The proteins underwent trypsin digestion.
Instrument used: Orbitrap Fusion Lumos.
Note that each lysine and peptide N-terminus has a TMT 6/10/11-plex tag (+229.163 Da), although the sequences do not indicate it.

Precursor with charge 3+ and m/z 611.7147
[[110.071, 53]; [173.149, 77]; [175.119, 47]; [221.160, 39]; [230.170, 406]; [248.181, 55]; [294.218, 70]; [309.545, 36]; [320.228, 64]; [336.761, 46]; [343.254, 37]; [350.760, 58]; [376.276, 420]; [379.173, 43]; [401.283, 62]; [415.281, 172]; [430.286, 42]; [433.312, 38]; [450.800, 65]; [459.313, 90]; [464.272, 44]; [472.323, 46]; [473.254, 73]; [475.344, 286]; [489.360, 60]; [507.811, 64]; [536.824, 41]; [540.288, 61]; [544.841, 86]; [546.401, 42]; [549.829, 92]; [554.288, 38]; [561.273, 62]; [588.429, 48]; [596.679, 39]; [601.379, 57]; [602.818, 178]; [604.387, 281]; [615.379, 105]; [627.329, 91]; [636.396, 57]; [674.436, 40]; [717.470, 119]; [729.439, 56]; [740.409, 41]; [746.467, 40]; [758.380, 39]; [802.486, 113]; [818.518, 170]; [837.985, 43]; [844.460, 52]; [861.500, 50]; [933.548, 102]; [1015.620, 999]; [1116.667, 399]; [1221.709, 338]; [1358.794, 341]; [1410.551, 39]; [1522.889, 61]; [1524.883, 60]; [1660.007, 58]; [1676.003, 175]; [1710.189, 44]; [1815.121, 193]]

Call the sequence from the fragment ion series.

A precursor at m/z 611.7147 with charge 3+ means a neutral mass of 1832.122 Da.

y series, reading in from the C-terminus, initial value water plus a proton (19.018):
y1 376.276: +357.258 = K(+229.16)
y2 475.344: +99.068 = V
y3 604.387: +129.043 = E
y4 717.470: +113.083 = L/I
y5 818.518: +101.048 = T
y6 933.548: +115.030 = D
Intact peptide (MH+) less the final y ion: 899.58 = residues left unassigned

The b ions, taken from the N-terminus, build up from a proton (1.007):
b(n) 1015.620: +1014.613 = residues left unassigned
b(n) 1116.667: +101.047 = T
b(n) 1358.794: +242.127 = a gap that could be E + L/I
Mass difference, last b ion to MH+ minus H2O: 456.32 = a gap that could be K(+229.16) + V

Sequence with mass gaps: [899.58]DTLEVK. I and L are not distinguished.

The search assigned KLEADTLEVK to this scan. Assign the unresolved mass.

899.58 = (+229.16)-K(+229.16)LEA (calculated 899.585)
Calculated mass 1832.123 Da; observed 1832.122 Da.

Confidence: very high, 99%
Fragment assignments:
  376.276 y1
  475.344 y2
  604.387 y3
  717.470 y4
  818.518 y5
  933.548 y6
  294.218 b1++
  350.760 b2++
  415.281 b3++
  450.800 b4++
  1015.620 b5
  1116.667 b6
  615.379 b7++
  1358.794 b8
  729.439 b9++
  549.829 b6-H2O++
  230.170 tag ion